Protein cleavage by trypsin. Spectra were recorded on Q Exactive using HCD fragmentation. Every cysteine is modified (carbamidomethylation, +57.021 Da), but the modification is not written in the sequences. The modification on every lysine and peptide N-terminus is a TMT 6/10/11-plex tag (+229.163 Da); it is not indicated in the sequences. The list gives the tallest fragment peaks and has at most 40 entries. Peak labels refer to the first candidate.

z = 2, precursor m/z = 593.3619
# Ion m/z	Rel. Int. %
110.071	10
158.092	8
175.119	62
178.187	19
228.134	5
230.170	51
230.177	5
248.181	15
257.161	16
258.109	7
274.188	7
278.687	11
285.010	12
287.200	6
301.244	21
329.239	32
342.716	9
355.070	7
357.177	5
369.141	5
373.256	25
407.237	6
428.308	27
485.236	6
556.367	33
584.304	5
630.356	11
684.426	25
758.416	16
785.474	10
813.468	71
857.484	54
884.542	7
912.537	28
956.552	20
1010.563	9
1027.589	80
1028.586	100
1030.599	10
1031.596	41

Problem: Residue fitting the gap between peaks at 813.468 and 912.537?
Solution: The peaks are 99.069 apart, matching valine (V) with residue mass 99.068.

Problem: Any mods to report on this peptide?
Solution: No reportable modification.

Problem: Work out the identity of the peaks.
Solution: y1+ +R = 175.119; y2+ +V = 274.188; y3+ +V = 373.256; y5+ +QE = 630.356; y6+ +Q = 758.416; y7+ +V = 857.484; b1+ +V = 329.239; b2+ +V = 428.308; b3+ +Q = 556.367; b4+ +Q = 684.426; b5+ +E = 813.468; b6+ +V = 912.537; y1-NH3+ = 158.092; y2-NH3+ = 257.161; a1+ = 301.244; a5+ = 785.474; a6+ = 884.542; int. VQ = 228.134; int. QE = 258.109; int. QEV = 357.177; int. VQQE = 485.236; whole tag = 230.170

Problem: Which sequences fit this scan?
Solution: VVQQEVVR
Probability correct: 0.99

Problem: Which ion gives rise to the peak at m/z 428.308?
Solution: That peak, m/z 428.308, is b2+: the first 2 residues (VV), charge 1+.